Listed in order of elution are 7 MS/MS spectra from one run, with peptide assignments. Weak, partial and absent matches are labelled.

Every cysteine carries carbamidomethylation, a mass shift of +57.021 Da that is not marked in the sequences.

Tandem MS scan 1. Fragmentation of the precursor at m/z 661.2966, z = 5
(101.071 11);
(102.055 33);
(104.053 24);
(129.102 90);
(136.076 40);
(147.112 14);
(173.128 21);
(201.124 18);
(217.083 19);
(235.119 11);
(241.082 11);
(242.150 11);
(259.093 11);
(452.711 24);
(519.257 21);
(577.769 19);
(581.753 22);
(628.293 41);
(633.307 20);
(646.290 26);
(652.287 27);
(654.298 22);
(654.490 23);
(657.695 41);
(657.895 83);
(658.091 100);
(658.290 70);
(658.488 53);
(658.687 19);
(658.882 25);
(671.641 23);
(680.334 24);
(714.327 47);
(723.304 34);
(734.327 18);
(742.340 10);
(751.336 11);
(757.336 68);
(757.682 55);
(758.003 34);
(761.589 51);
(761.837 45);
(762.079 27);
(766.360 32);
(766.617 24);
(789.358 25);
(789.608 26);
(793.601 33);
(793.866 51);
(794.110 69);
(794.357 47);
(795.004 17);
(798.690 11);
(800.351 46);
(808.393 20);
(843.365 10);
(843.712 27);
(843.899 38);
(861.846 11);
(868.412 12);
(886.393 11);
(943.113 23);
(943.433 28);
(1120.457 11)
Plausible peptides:
#1 MKKEEEEEEEENRMSEEAEKQYQQNK - highly likely
Elemental formula: C133H212N38O56S2
Calculated monoisotopic mass: 3301.4351 Da
Mass error: +3.5 ppm
Taxon: Homo sapiens
Assigned peaks:
(101.071 11) <Q immonium>;
(102.055 33) <E immonium>;
(104.053 24) <M immonium>;
(129.102 90) <y1-H2O>;
(136.076 40) <Y immonium>;
(147.112 14) <y1>;
(173.128 21) <unassigned>;
(201.124 18) <unassigned>;
(217.083 19) <unassigned>;
(235.119 11) <unassigned>;
(241.082 11) <unassigned>;
(242.150 11) <unassigned>;
(259.093 11) <unassigned>;
(452.711 24) <b7++>;
(519.257 21) <unassigned>;
(577.769 19) <unassigned>;
(581.753 22) <b9++>;
(628.293 41) <y15+++>;
(633.307 20) <y10++>;
(646.290 26) <unassigned>;
(652.287 27) <unassigned>;
(654.298 22) <unassigned>;
(654.490 23) <unassigned>;
(657.695 41) <precursor-H2O^5>;
(657.895 83) <precursor-NH3^5>;
(658.091 100) <precursor-NH3^5 isotope>;
(658.290 70) <precursor-NH3^5 2nd isotope>;
(658.488 53) <precursor-NH3^5 3rd isotope>;
(658.687 19) <unassigned>;
(658.882 25) <unassigned>;
(671.641 23) <unassigned>;
(680.334 24) <y5>;
(714.327 47) <y17+++>;
(723.304 34) <unassigned>;
(734.327 18) <unassigned>;
(742.340 10) <unassigned>;
(751.336 11) <unassigned>;
(757.336 68) <y18+++>;
(757.682 55) <unassigned>;
(758.003 34) <unassigned>;
(761.589 51) <unassigned>;
(761.837 45) <unassigned>;
(762.079 27) <unassigned>;
(766.360 32) <unassigned>;
(766.617 24) <unassigned>;
(789.358 25) <unassigned>;
(789.608 26) <unassigned>;
(793.601 33) <unassigned>;
(793.866 51) <unassigned>;
(794.110 69) <unassigned>;
(794.357 47) <unassigned>;
(795.004 17) <unassigned>;
(798.690 11) <unassigned>;
(800.351 46) <y19+++>;
(808.393 20) <y6>;
(843.365 10) <y20+++>;
(843.712 27) <unassigned>;
(843.899 38) <unassigned>;
(861.846 11) <unassigned>;
(868.412 12) <unassigned>;
(886.393 11) <unassigned>;
(943.113 23) <unassigned>;
(943.433 28) <unassigned>;
(1120.457 11) <unassigned>

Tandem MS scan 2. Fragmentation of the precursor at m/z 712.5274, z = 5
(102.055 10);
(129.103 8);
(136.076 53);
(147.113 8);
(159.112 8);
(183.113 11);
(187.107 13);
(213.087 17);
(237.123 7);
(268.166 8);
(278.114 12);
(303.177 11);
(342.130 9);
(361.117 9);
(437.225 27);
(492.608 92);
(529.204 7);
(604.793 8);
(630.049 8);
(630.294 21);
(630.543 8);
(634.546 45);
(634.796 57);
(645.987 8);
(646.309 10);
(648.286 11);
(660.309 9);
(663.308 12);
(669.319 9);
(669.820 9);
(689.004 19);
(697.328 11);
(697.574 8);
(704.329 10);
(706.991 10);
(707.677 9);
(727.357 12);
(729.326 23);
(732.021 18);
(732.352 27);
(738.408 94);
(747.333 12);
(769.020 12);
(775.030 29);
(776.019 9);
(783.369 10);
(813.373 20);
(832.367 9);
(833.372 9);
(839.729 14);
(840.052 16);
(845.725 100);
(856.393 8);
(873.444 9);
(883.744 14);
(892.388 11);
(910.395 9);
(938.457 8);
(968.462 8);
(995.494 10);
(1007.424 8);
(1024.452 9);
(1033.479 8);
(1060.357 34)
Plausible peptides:
#1 VSVCAETYNPDEEEEDTDPRVIHPKTDEQR - highly likely
Elemental formula: C147H228N42O59S
Calculated monoisotopic mass: 3557.5852 Da
Mass error: +4.3 ppm
Taxon: Homo sapiens
Assigned peaks:
(102.055 10) <E immonium>;
(129.103 8) <unassigned>;
(136.076 53) <Y immonium>;
(147.113 8) <unassigned>;
(159.112 8) <a2>;
(183.113 11) <unassigned>;
(187.107 13) <b2>;
(213.087 17) <int(PD)>;
(237.123 7) <unassigned>;
(268.166 8) <b3-H2O>;
(278.114 12) <int(YN)>;
(303.177 11) <y2>;
(342.130 9) <int(PDE)>;
(361.117 9) <int(CAE)>;
(437.225 27) <y7++>;
(492.608 92) <y12+++>;
(529.204 7) <unassigned>;
(604.793 8) <unassigned>;
(630.049 8) <unassigned>;
(630.294 21) <unassigned>;
(630.543 8) <unassigned>;
(634.546 45) <unassigned>;
(634.796 57) <unassigned>;
(645.987 8) <y16+++>;
(646.309 10) <unassigned>;
(648.286 11) <y5>;
(660.309 9) <unassigned>;
(663.308 12) <unassigned>;
(669.319 9) <unassigned>;
(669.820 9) <unassigned>;
(689.004 19) <y17+++>;
(697.328 11) <unassigned>;
(697.574 8) <unassigned>;
(704.329 10) <unassigned>;
(706.991 10) <unassigned>;
(707.677 9) <unassigned>;
(727.357 12) <unassigned>;
(729.326 23) <b7-H2O>;
(732.021 18) <y18+++>;
(732.352 27) <y18+++ isotope>;
(738.408 94) <y12++>;
(747.333 12) <b7>;
(769.020 12) <unassigned>;
(775.030 29) <y19+++>;
(776.019 9) <unassigned>;
(783.369 10) <unassigned>;
(813.373 20) <y20+++>;
(832.367 9) <unassigned>;
(833.372 9) <unassigned>;
(839.729 14) <unassigned>;
(840.052 16) <unassigned>;
(845.725 100) <y21+++>;
(856.393 8) <unassigned>;
(873.444 9) <y7>;
(883.744 14) <y22+++>;
(892.388 11) <b8-H2O>;
(910.395 9) <b8>;
(938.457 8) <unassigned>;
(968.462 8) <unassigned>;
(995.494 10) <unassigned>;
(1007.424 8) <b9-NH3>;
(1024.452 9) <b9>;
(1033.479 8) <unassigned>;
(1060.357 34) <unassigned>

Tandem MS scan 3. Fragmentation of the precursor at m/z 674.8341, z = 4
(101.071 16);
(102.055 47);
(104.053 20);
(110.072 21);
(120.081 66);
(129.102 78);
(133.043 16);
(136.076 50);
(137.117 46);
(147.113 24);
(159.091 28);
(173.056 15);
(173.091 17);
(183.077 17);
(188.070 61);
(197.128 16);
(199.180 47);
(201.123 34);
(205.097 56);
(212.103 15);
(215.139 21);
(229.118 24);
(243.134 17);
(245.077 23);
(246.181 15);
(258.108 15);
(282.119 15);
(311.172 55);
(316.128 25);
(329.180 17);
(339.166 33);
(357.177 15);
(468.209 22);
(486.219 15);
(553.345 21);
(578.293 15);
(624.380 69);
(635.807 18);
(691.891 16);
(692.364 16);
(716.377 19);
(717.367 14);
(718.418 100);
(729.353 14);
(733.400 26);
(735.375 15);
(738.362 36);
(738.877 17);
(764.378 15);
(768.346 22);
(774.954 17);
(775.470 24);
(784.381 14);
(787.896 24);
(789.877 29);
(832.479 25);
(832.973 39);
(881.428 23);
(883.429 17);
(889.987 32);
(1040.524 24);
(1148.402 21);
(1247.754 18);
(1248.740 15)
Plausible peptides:
#1 EAGVEMGDEDDLSTPNEKLLGHLVK - almost certain
Elemental formula: C114H186N30O43S
Calculated monoisotopic mass: 2695.3011 Da
Mass error: +2.3 ppm
Taxon: Homo sapiens
Assigned peaks:
(101.071 16) <unassigned>;
(102.055 47) <a1>;
(104.053 20) <M immonium>;
(110.072 21) <H immonium>;
(120.081 66) <unassigned>;
(129.102 78) <y1-H2O>;
(133.043 16) <unassigned>;
(136.076 50) <unassigned>;
(137.117 46) <unassigned>;
(147.113 24) <y1>;
(159.091 28) <unassigned>;
(173.056 15) <unassigned>;
(173.091 17) <a2>;
(183.077 17) <b2-H2O>;
(188.070 61) <unassigned>;
(197.128 16) <unassigned>;
(199.180 47) <unassigned>;
(201.123 34) <unassigned>;
(205.097 56) <unassigned>;
(212.103 15) <unassigned>;
(215.139 21) <unassigned>;
(229.118 24) <unassigned>;
(243.134 17) <unassigned>;
(245.077 23) <unassigned>;
(246.181 15) <y2>;
(258.108 15) <b3>;
(282.119 15) <unassigned>;
(311.172 55) <unassigned>;
(316.128 25) <unassigned>;
(329.180 17) <a4>;
(339.166 33) <b4-H2O>;
(357.177 15) <b4>;
(468.209 22) <b5-H2O>;
(486.219 15) <b5>;
(553.345 21) <y5>;
(578.293 15) <unassigned>;
(624.380 69) <y11++>;
(635.807 18) <unassigned>;
(691.891 16) <unassigned>;
(692.364 16) <unassigned>;
(716.377 19) <unassigned>;
(717.367 14) <unassigned>;
(718.418 100) <y13++>;
(729.353 14) <unassigned>;
(733.400 26) <unassigned>;
(735.375 15) <unassigned>;
(738.362 36) <unassigned>;
(738.877 17) <unassigned>;
(764.378 15) <unassigned>;
(768.346 22) <unassigned>;
(774.954 17) <y14++>;
(775.470 24) <unassigned>;
(784.381 14) <unassigned>;
(787.896 24) <unassigned>;
(789.877 29) <unassigned>;
(832.479 25) <y15++>;
(832.973 39) <unassigned>;
(881.428 23) <unassigned>;
(883.429 17) <unassigned>;
(889.987 32) <y16++>;
(1040.524 24) <y19++>;
(1148.402 21) <b11>;
(1247.754 18) <y11>;
(1248.740 15) <unassigned>

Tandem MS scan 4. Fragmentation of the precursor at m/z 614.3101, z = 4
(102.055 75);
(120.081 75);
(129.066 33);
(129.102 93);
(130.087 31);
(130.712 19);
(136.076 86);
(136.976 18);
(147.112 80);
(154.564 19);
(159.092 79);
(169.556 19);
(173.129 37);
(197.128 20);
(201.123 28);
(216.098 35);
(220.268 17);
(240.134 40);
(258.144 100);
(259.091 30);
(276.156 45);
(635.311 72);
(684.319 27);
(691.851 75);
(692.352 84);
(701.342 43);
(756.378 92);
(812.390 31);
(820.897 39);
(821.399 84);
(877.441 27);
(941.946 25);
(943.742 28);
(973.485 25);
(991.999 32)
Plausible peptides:
#1 TNEKVELQ(+0.98)ELNDRFANYIEK - highly likely
Elemental formula: C107H168N28O38
Calculated monoisotopic mass: 2453.2074 Da
Mass error: +1.6 ppm
Taxon: Homo sapiens
Assigned peaks:
(102.055 75) <E immonium>;
(120.081 75) <F immonium>;
(129.066 33) <unassigned>;
(129.102 93) <y1-H2O>;
(130.087 31) <y1-NH3>;
(130.712 19) <unassigned>;
(136.076 86) <Y immonium>;
(136.976 18) <unassigned>;
(147.112 80) <y1>;
(154.564 19) <unassigned>;
(159.092 79) <unassigned>;
(169.556 19) <unassigned>;
(173.129 37) <unassigned>;
(197.128 20) <unassigned>;
(201.123 28) <unassigned>;
(216.098 35) <b2>;
(220.268 17) <unassigned>;
(240.134 40) <unassigned>;
(258.144 100) <y2-H2O>;
(259.091 30) <int(Q(+0.98)E)>;
(276.156 45) <y2>;
(635.311 72) <y10++>;
(684.319 27) <b6-NH3>;
(691.851 75) <y11++>;
(692.352 84) <y11++ isotope>;
(701.342 43) <b6>;
(756.378 92) <y12++>;
(812.390 31) <y13-NH3++>;
(820.897 39) <y13++>;
(821.399 84) <unassigned>;
(877.441 27) <y14++>;
(941.946 25) <y15++>;
(943.742 28) <unassigned>;
(973.485 25) <unassigned>;
(991.999 32) <unassigned>

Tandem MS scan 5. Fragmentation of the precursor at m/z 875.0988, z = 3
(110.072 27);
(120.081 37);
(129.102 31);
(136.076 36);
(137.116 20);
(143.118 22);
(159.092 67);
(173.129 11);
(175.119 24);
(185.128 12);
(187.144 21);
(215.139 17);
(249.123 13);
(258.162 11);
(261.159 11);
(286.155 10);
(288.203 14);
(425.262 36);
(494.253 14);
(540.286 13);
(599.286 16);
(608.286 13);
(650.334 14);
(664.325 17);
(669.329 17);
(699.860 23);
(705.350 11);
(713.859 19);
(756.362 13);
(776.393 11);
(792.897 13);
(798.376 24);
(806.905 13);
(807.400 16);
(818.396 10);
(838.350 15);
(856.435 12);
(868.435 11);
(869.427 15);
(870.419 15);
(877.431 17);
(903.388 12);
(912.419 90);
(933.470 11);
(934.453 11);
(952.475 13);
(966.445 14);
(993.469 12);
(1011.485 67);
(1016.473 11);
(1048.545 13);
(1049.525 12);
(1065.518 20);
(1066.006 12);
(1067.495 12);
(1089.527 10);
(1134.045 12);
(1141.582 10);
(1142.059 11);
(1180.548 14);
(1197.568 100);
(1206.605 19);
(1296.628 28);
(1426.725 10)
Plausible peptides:
#1 GIWHNDN(+0.98)KTFLVWVNEEDHLR - more likely than not
#2 GIWHN(+0.98)DNKTFLVWVNEEDHLR - less likely
The doubt is over which residue is modified.
Taxon: Homo sapiens
Assigned peaks, taking the likeliest candidate:
(110.072 27) <H immonium>;
(120.081 37) <F immonium>;
(129.102 31) <unassigned>;
(136.076 36) <unassigned>;
(137.116 20) <unassigned>;
(143.118 22) <a2>;
(159.092 67) <W immonium>;
(173.129 11) <unassigned>;
(175.119 24) <y1>;
(185.128 12) <unassigned>;
(187.144 21) <unassigned>;
(215.139 17) <unassigned>;
(249.123 13) <int(TF)>;
(258.162 11) <int(VW-CO)>;
(261.159 11) <int(FL)>;
(286.155 10) <int(VW)>;
(288.203 14) <y2>;
(425.262 36) <y3>;
(494.253 14) <b4>;
(540.286 13) <y4>;
(599.286 16) <y9++>;
(608.286 13) <unassigned>;
(650.334 14) <unassigned>;
(664.325 17) <b11++>;
(669.329 17) <y5>;
(699.860 23) <unassigned>;
(705.350 11) <unassigned>;
(713.859 19) <b12++>;
(756.362 13) <y18+++>;
(776.393 11) <unassigned>;
(792.897 13) <unassigned>;
(798.376 24) <y6>;
(806.905 13) <b13++>;
(807.400 16) <b13++ isotope>;
(818.396 10) <y19+++>;
(838.350 15) <b7>;
(856.435 12) <b14++>;
(868.435 11) <unassigned>;
(869.427 15) <precursor-NH3+++>;
(870.419 15) <unassigned>;
(877.431 17) <unassigned>;
(903.388 12) <unassigned>;
(912.419 90) <y7>;
(933.470 11) <unassigned>;
(934.453 11) <unassigned>;
(952.475 13) <unassigned>;
(966.445 14) <b8>;
(993.469 12) <y8-H2O>;
(1011.485 67) <y8>;
(1016.473 11) <unassigned>;
(1048.545 13) <unassigned>;
(1049.525 12) <unassigned>;
(1065.518 20) <y17++>;
(1066.006 12) <unassigned>;
(1067.495 12) <b9>;
(1089.527 10) <unassigned>;
(1134.045 12) <y18++>;
(1141.582 10) <unassigned>;
(1142.059 11) <unassigned>;
(1180.548 14) <y9-NH3>;
(1197.568 100) <y9>;
(1206.605 19) <unassigned>;
(1296.628 28) <y10>;
(1426.725 10) <b12>

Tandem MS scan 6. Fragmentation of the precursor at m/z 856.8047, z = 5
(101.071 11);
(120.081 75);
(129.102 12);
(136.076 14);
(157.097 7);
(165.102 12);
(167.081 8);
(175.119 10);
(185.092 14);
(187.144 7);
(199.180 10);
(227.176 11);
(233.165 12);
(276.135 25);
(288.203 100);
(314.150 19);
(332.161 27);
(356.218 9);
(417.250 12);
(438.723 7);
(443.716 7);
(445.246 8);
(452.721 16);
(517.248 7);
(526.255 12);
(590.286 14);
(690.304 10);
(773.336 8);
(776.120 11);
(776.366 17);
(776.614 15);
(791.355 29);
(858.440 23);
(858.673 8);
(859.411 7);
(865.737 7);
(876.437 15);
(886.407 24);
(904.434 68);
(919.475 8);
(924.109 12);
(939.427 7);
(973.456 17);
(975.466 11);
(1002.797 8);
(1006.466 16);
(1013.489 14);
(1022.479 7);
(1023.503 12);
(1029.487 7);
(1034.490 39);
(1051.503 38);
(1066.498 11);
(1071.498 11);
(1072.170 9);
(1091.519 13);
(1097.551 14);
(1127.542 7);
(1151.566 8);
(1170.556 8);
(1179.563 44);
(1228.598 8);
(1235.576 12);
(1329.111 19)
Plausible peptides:
#1 FRCPETLFQPSFIGMESAGIHETTYNSIM(+15.99)KCDIDIR - highly likely
Elemental formula: C186H287N49O59S4
Calculated monoisotopic mass: 4278.9847 Da
Mass error: +0.6 ppm
Assigned peaks:
(101.071 11) <Q immonium>;
(120.081 75) <F immonium>;
(129.102 12) <unassigned>;
(136.076 14) <Y immonium>;
(157.097 7) <int(PS-CO)>;
(165.102 12) <unassigned>;
(167.081 8) <int(PS-H2O)>;
(175.119 10) <y1>;
(185.092 14) <int(PS)>;
(187.144 7) <unassigned>;
(199.180 10) <unassigned>;
(227.176 11) <unassigned>;
(233.165 12) <unassigned>;
(276.135 25) <int(FQ)>;
(288.203 100) <y2>;
(314.150 19) <int(PSF-H2O)>;
(332.161 27) <int(PSF)>;
(356.218 9) <unassigned>;
(417.250 12) <unassigned>;
(438.723 7) <unassigned>;
(443.716 7) <b7-H2O++>;
(445.246 8) <int(PSFI)>;
(452.721 16) <b7++>;
(517.248 7) <b8-H2O++>;
(526.255 12) <b8++>;
(590.286 14) <b9++>;
(690.304 10) <b5>;
(773.336 8) <b6-H2O>;
(776.120 11) <unassigned>;
(776.366 17) <unassigned>;
(776.614 15) <unassigned>;
(791.355 29) <b6>;
(858.440 23) <unassigned>;
(858.673 8) <unassigned>;
(859.411 7) <unassigned>;
(865.737 7) <unassigned>;
(876.437 15) <a7>;
(886.407 24) <y23+++>;
(904.434 68) <b7>;
(919.475 8) <y7>;
(924.109 12) <y24+++>;
(939.427 7) <unassigned>;
(973.456 17) <unassigned>;
(975.466 11) <unassigned>;
(1002.797 8) <unassigned>;
(1006.466 16) <y16++>;
(1013.489 14) <unassigned>;
(1022.479 7) <unassigned>;
(1023.503 12) <unassigned>;
(1029.487 7) <unassigned>;
(1034.490 39) <b27+++>;
(1051.503 38) <b8>;
(1066.498 11) <y8>;
(1071.498 11) <unassigned>;
(1072.170 9) <b28+++>;
(1091.519 13) <y18++>;
(1097.551 14) <unassigned>;
(1127.542 7) <unassigned>;
(1151.566 8) <a9>;
(1170.556 8) <y20++>;
(1179.563 44) <b9>;
(1228.598 8) <unassigned>;
(1235.576 12) <unassigned>;
(1329.111 19) <y23++>

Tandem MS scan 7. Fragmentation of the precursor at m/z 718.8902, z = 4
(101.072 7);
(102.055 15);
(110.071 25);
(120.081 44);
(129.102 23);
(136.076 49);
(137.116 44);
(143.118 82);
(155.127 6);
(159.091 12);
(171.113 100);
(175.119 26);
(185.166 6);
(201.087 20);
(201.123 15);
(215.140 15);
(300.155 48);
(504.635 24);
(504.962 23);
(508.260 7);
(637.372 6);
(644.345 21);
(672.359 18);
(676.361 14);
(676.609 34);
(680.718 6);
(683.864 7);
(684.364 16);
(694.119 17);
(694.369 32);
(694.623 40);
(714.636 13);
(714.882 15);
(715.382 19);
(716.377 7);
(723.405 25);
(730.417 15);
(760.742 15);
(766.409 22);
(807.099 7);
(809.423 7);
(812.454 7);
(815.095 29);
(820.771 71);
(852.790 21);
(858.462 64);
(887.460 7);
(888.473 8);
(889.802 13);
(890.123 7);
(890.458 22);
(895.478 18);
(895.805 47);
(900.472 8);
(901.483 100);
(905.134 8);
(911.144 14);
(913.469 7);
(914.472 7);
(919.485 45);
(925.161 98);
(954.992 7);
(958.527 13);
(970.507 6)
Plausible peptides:
#1 VAELYEEELRELRRQVEVLTNQR - almost certain
Elemental formula: C123H206N38O41
Calculated monoisotopic mass: 2871.5203 Da
Mass error: +4.0 ppm
Taxon: Homo sapiens
Assigned peaks:
(101.072 7) <Q immonium>;
(102.055 15) <E immonium>;
(110.071 25) <unassigned>;
(120.081 44) <unassigned>;
(129.102 23) <unassigned>;
(136.076 49) <Y immonium>;
(137.116 44) <unassigned>;
(143.118 82) <a2>;
(155.127 6) <unassigned>;
(159.091 12) <unassigned>;
(171.113 100) <b2>;
(175.119 26) <y1>;
(185.166 6) <unassigned>;
(201.087 20) <int(AE)>;
(201.123 15) <unassigned>;
(215.140 15) <int(LT)>;
(300.155 48) <b3>;
(504.635 24) <y12+++>;
(504.962 23) <unassigned>;
(508.260 7) <unassigned>;
(637.372 6) <y15+++>;
(644.345 21) <unassigned>;
(672.359 18) <unassigned>;
(676.361 14) <y21++++>;
(676.609 34) <y21++++ isotope>;
(680.718 6) <unassigned>;
(683.864 7) <unassigned>;
(684.364 16) <unassigned>;
(694.119 17) <y22++++>;
(694.369 32) <y22++++ isotope>;
(694.623 40) <y22++++ 2nd isotope>;
(714.636 13) <precursor-NH3++++>;
(714.882 15) <precursor-NH3++++ isotope>;
(715.382 19) <unassigned>;
(716.377 7) <unassigned>;
(723.405 25) <y17+++>;
(730.417 15) <y6>;
(760.742 15) <unassigned>;
(766.409 22) <y18+++>;
(807.099 7) <unassigned>;
(809.423 7) <unassigned>;
(812.454 7) <y13-NH3++>;
(815.095 29) <unassigned>;
(820.771 71) <y19+++>;
(852.790 21) <unassigned>;
(858.462 64) <y20+++>;
(887.460 7) <unassigned>;
(888.473 8) <unassigned>;
(889.802 13) <unassigned>;
(890.123 7) <unassigned>;
(890.458 22) <unassigned>;
(895.478 18) <unassigned>;
(895.805 47) <unassigned>;
(900.472 8) <unassigned>;
(901.483 100) <y21+++>;
(905.134 8) <unassigned>;
(911.144 14) <unassigned>;
(913.469 7) <unassigned>;
(914.472 7) <unassigned>;
(919.485 45) <unassigned>;
(925.161 98) <y22+++>;
(954.992 7) <unassigned>;
(958.527 13) <y8>;
(970.507 6) <unassigned>

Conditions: Taxonomy: Homo sapiens. Conditions of this sample: material: FFPE prostate tissue; extract: whole cell protein extract; method: super-SILAC spike-in, SAX fractionation, Q Exactive. The sample was digested using trypsin. The peptide ions were fragmented by HCD.